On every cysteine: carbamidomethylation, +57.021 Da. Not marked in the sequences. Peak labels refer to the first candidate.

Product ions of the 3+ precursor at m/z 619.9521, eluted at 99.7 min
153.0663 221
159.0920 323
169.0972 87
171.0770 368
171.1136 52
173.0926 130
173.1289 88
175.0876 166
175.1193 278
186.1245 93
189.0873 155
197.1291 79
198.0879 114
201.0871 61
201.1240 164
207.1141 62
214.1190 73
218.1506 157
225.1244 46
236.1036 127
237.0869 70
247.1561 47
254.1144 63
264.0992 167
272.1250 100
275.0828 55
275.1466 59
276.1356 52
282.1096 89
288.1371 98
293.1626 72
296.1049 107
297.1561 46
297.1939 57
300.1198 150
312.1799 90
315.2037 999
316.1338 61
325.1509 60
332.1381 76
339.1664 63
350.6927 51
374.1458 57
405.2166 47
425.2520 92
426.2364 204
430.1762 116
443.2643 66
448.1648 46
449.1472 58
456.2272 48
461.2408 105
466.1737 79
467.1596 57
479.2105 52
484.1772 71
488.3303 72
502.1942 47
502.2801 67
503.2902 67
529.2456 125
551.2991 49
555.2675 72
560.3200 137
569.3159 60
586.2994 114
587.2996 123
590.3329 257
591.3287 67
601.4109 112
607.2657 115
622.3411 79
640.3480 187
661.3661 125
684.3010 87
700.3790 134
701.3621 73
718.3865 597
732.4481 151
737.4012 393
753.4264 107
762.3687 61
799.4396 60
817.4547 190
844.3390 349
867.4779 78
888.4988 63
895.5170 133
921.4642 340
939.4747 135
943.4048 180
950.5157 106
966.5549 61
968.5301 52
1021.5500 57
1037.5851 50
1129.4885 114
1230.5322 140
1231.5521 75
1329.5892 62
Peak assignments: 175.1193 is y1+ +R | 312.1799 is y2+ +H | 555.2675 is y4+ +NE | 684.3010 is y5+ +E | 844.3390 is y6+ +C | 943.4048 is y7+ +V | 1129.4885 is y8+ +W | 1230.5322 is y9+ +T | 1329.5892 is y10+ +V | 316.1338 is b2+ +(ac)-IC | 430.1762 is b3+ +N | 529.2456 is b4+ +V | 607.2657 is y9-NH3++ | 288.1371 is a2+ | 159.0920 is imm. W
Candidates:
1. (ac)-ICNVVTWVCENEHR (strong, 90%)
Mods: acetylation on the N-terminus; Molecular formula: C78H120N24O25S2; Calculated monoisotopic mass: 1856.8298 Da; Mass error: +2.5 ppm; Matched intensity: 18%; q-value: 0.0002; Protein match: Venom dipeptidyl peptidase 4 (100270778, A0A8R2R648); Location: 1150-1163; Protein's organism: Bombyx mori; Neutral mass: 1856.834 Da

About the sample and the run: Sample origin: Bombyx mori. The sample: material: whole animal; time: pupa, day 3 post-pupation; stage: pupa. Digestion of the proteins employed trypsin. The spectra come from Orbitrap Exploris 480, and fragmentation was by HCD.